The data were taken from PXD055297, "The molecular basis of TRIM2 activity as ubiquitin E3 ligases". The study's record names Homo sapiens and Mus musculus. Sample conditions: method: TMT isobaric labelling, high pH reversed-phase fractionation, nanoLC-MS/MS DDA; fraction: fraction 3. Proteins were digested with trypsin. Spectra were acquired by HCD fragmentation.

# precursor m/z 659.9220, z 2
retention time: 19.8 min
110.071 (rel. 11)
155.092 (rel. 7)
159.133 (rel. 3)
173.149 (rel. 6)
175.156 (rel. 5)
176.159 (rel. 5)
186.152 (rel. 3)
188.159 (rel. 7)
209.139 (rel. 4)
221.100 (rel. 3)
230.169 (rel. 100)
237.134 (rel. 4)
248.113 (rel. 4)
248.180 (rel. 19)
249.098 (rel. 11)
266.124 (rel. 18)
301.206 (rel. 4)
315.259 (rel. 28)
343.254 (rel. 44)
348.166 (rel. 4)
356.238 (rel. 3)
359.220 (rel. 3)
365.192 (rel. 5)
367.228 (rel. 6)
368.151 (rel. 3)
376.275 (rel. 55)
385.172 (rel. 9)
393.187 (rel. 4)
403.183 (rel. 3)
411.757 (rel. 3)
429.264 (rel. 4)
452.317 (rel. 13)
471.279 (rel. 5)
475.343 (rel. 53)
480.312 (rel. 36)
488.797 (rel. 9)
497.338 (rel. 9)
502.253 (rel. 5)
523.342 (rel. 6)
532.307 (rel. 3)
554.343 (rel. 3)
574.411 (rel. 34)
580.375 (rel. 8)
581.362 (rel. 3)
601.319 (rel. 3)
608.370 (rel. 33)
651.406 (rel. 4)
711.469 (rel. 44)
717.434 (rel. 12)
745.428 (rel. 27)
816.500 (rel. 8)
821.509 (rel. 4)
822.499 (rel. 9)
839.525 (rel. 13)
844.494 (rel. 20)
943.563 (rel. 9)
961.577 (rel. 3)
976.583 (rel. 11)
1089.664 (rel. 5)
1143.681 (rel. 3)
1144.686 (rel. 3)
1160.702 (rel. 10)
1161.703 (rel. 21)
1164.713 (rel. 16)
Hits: {"[TMT6plex]-LHQHVVK[TMT6plex]": "firm, 99%"}
Modified residues: a TMT 6/10/11-plex tag on the N-terminus and a TMT 6/10/11-plex tag on K7
Chemical formula: C55[13C]8H105N15[15N]2O13
Theoretical neutral mass: 1317.8287 Da
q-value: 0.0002
Measured neutral mass: 1317.829 Da
Order not fixed by the main ion series: none
Ion assignments:
110.071 (rel. 11) imm H
155.092 (rel. 7) ?
159.133 (rel. 3) ?
173.149 (rel. 6) ?
175.156 (rel. 5) ?
176.159 (rel. 5) ?
186.152 (rel. 3) ?
188.159 (rel. 7) ?
209.139 (rel. 4) HV-CO internal
221.100 (rel. 3) ?
230.169 (rel. 100) tag ion
237.134 (rel. 4) HV internal
248.113 (rel. 4) ?
248.180 (rel. 19) ?
249.098 (rel. 11) ?
266.124 (rel. 18) HQ internal
301.206 (rel. 4) ?
315.259 (rel. 28) a1
343.254 (rel. 44) b1
348.166 (rel. 4) ?
356.238 (rel. 3) y4(2+)
359.220 (rel. 3) ?
365.192 (rel. 5) QHV internal
367.228 (rel. 6) ?
368.151 (rel. 3) ?
376.275 (rel. 55) y1
385.172 (rel. 9) ?
393.187 (rel. 4) ?
403.183 (rel. 3) HQH internal
411.757 (rel. 3) y5-NH3(2+)
429.264 (rel. 4) ?
452.317 (rel. 13) a2
471.279 (rel. 5) ?
475.343 (rel. 53) y2
480.312 (rel. 36) b2
488.797 (rel. 9) y6(2+)
497.338 (rel. 9) ?
502.253 (rel. 5) HQHV internal
523.342 (rel. 6) ?
532.307 (rel. 3) ?
554.343 (rel. 3) ?
574.411 (rel. 34) y3
580.375 (rel. 8) a3
581.362 (rel. 3) ?
601.319 (rel. 3) ?
608.370 (rel. 33) b3
651.406 (rel. 4) precursor-NH3(2+)
711.469 (rel. 44) y4
717.434 (rel. 12) a4
745.428 (rel. 27) b4
816.500 (rel. 8) a5
821.509 (rel. 4) ?
822.499 (rel. 9) y5-NH3
839.525 (rel. 13) y5
844.494 (rel. 20) b5
943.563 (rel. 9) b6
961.577 (rel. 3) ?
976.583 (rel. 11) y6
1089.664 (rel. 5) ?
1143.681 (rel. 3) ?
1144.686 (rel. 3) ?
1160.702 (rel. 10) ?
1161.703 (rel. 21) ?
1164.713 (rel. 16) ?